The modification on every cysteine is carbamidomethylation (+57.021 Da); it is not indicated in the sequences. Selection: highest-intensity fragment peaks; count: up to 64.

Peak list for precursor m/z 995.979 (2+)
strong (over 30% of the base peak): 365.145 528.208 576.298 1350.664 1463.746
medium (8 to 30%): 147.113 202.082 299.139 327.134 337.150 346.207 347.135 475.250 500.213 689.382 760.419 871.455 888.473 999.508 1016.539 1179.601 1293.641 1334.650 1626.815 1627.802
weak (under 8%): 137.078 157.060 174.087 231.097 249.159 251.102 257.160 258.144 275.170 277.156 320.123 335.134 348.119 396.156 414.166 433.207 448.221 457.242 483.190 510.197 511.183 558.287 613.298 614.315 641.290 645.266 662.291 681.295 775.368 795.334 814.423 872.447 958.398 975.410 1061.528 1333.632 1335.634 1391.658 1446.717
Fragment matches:
y1 147.113
a2 174.087
b2 202.082
internal TE 231.097
internal YI-28 249.159
internal SY 251.102
y2-18 257.160
y2-17 258.144
y2 275.170
internal YI 277.156
internal YY-28 299.139
internal YY 327.134
internal GNY 335.134
a3 337.150
y3 346.207
b3-18 347.135
b3-17 348.119
b3 365.145
internal SYY-18 396.156
internal SYY 414.166
internal YIGN 448.221
y4-18 457.242
y4 475.250
a4 500.213
b4-18 510.197
b4-17 511.183
b4 528.208
y5-18 558.287
y5 576.298
a5 613.298
b5 641.290
y6 689.382
y7 760.419
b7-17 795.334
y8-17 871.455
y8 888.473
b8-17 958.398
b8 975.410
y9-17 999.508
y9 1016.539
y10 1179.601
y11 1293.641
y12-17 1333.632
y12 1350.664
y13-17 1446.717
y13 1463.746
y14 1626.815
Possible sequences:
* NSYYIGNYQQAITEAQK: 99%
PTMs: none | Chemical formula: C88H131N23O30 | Share of listed intensity explained: 92% | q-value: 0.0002 | Measured neutral mass: 1989.943 Da | Stretches of unproven order: N1-S2

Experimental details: The peptides result from digestion with trypsin. The instrument in this experiment was Q Exactive Plus.